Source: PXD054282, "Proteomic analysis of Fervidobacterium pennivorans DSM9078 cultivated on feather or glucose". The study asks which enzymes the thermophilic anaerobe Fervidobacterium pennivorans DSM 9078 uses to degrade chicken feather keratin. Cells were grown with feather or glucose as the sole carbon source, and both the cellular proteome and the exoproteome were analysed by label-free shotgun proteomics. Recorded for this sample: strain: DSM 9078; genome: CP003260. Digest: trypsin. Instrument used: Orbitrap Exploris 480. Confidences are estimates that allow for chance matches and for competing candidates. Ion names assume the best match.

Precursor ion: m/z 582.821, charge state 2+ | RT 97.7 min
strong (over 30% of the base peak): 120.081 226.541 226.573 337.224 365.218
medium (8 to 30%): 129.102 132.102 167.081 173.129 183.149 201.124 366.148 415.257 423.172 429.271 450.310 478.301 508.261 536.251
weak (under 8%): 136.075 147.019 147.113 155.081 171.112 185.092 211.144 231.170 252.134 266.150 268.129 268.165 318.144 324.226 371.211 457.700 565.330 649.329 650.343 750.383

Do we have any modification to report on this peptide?
Modified: yes (oxidation on M3).

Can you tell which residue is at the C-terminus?
L/I (leucine or isoleucine).

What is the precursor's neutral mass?
1163.627 Da, from (m/z − 1.00728) × 2.

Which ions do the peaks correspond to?
132.102,y1
231.170,y2
415.257,y4
366.148,b3
423.172,b4
536.251,b5
649.329,b6
750.383,b7
508.261,a5
120.081,F immonium

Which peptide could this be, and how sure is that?
1. AFM[+15.9949]GIITPSVL [firm]

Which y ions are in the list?
y1, y2 and y4.